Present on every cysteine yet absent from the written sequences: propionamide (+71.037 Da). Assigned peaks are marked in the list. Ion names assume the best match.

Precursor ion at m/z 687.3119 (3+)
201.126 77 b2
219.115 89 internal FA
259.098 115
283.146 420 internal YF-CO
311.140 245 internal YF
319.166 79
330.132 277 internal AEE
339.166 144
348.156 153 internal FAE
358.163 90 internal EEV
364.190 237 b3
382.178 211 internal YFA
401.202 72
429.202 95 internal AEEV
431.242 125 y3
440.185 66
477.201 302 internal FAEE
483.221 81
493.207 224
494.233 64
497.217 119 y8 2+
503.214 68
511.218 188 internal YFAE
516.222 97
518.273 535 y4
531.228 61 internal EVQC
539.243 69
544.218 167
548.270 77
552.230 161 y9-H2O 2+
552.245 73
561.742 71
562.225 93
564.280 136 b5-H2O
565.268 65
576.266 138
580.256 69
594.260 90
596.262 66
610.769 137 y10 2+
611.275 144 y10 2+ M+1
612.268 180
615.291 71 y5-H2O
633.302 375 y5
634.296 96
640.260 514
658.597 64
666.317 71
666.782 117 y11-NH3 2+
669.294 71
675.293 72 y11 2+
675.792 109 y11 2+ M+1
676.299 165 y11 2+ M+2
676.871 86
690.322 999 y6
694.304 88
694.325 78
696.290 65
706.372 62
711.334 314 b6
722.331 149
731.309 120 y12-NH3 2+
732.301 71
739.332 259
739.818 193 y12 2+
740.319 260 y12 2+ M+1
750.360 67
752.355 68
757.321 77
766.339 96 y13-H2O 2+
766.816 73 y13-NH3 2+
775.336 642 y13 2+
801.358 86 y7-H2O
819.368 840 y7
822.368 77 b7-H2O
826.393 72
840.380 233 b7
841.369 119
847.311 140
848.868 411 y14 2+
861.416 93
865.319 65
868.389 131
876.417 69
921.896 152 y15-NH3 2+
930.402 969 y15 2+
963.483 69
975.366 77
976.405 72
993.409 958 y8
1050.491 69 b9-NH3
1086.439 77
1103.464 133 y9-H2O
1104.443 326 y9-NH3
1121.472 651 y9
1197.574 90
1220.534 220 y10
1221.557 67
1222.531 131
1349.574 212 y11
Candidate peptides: {"TVYFAEEVQCEGN[Deamidated]SFHK": "99%"}
Calculated mass: 2058.8993 Da
Explained intensity: 71%
Precursor neutral mass: 2058.914 Da
Residues the ladder does not order: T1-V2, F15-K17

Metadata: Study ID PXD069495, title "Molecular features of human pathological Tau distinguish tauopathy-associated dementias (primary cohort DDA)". Organism of origin: Homo sapiens. Conditions of this sample: material: cerebral cortex; clinical group: Alzheimer disease; extract: sarkosyl-insoluble fraction. The proteins had been digested by trypsin. MS/MS acquired on timsTOF Pro.